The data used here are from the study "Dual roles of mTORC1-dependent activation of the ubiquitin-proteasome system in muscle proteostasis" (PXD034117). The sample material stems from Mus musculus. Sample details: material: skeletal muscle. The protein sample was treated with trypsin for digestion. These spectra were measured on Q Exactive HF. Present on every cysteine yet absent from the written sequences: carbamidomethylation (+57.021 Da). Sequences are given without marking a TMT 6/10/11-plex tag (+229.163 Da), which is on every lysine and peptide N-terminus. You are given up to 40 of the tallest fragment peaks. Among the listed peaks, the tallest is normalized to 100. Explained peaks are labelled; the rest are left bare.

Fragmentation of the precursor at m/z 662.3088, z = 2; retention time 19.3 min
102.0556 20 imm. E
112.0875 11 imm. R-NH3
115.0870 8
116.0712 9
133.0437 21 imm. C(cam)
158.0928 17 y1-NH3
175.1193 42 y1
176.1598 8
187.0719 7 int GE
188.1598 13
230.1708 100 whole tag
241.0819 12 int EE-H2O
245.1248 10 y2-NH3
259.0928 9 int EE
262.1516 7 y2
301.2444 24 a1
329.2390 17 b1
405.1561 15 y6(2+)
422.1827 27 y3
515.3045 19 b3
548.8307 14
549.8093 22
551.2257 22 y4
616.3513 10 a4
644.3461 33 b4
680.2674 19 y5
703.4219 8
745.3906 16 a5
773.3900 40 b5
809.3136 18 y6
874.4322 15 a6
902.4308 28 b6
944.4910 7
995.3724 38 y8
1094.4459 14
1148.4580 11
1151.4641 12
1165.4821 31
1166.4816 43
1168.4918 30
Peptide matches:
- VGEEEECSR (confident, 99%)
Chemical formula: C49[13C]4H87N14[15N]O22S
Mass error: +4.2 ppm
Backbone bonds with an ion: 7 of 8
Organism: Mus musculus